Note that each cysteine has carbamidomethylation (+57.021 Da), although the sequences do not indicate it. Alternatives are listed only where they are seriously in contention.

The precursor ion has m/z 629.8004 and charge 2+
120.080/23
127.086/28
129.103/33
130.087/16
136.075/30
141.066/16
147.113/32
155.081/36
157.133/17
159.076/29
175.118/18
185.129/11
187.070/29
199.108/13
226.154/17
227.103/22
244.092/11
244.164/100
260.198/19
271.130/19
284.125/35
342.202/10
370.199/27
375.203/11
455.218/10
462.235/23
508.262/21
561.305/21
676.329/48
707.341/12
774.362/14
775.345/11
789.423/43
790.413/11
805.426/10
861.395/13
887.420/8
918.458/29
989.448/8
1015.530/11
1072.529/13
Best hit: GEGPELDVSMPK
Posterior probability: 99%
Next best: none found
Mods: none
Elemental formula: C53H87N13O20S
Monoisotopic mass: 1257.5911 Da
Bond coverage: 10 of 11
Protein's organism: Rattus norvegicus
Order not shown by the fragments: G1-E2
Peak assignments: GP-CO internal 127.09; y1-H2O 129.10; y1-NH3 130.09; y1 147.11; GP internal 155.08; a2 159.08; b2 187.07; PE-CO internal 199.11; y2-H2O 226.15; PE internal 227.10; b3 244.09; y2 244.16; EGP internal 284.13; y3 375.20; y4 462.24; y9^2+ 508.26; y5 561.31; y6 676.33; y7 789.42; y8 918.46; y9 1015.53; y10 1072.53

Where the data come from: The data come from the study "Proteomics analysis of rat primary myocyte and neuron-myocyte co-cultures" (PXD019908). Source species: Rattus norvegicus. Experimental condition: material: neonatal cardiomyocyte and sympathetic neuron co-culture cells; treatment: co-culture with sympathetic stellate neurons. Digestion enzyme: trypsin. Source instrument: Q Exactive.